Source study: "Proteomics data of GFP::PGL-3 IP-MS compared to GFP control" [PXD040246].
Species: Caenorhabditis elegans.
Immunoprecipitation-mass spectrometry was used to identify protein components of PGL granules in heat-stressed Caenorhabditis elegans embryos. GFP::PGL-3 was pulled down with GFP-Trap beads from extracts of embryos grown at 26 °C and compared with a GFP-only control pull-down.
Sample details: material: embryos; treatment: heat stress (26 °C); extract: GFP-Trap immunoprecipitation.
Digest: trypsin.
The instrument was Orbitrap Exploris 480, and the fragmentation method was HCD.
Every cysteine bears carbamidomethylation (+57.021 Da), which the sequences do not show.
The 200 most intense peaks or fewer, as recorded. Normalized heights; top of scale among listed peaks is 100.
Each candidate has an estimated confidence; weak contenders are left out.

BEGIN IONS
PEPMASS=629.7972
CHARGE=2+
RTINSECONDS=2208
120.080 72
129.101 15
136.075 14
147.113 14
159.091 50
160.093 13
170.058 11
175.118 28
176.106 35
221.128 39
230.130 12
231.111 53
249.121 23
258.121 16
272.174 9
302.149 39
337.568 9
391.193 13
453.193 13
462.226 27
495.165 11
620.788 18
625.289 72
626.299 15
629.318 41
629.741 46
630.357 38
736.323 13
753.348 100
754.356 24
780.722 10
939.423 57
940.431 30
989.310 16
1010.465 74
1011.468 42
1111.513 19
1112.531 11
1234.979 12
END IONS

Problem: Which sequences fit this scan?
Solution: FTAWQYASER [0.99]

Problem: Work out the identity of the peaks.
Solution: 120.080 immonium F, 136.075 immonium Y, 159.091 immonium W, 160.093 immonium W isotope, 175.118 y1, 221.128 a2, 231.111 b2-H2O, 249.121 b2, 258.121 int AW, 302.149 b3-H2O, 391.193 y3, 462.226 y4, 620.788 p-H2O 2+, 625.289 y5, 736.323 y6-NH3, 753.348 y6, 754.356 y6 isotope, 939.423 y7, 940.431 y7 isotope, 1010.465 y8, 1011.468 y8 isotope, 1111.513 y9

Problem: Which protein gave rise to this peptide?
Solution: Mitochondrial Ribosomal Protein, Large (mrpl-20, Q9NAG2), residues 38 to 47.

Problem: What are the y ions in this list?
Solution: y1, y3, y4, y5, y6, y7, y8 and y9.

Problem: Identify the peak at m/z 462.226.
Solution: The m/z 462.226 peak is y4, meaning the last 4 residues (ASER), charge 1+.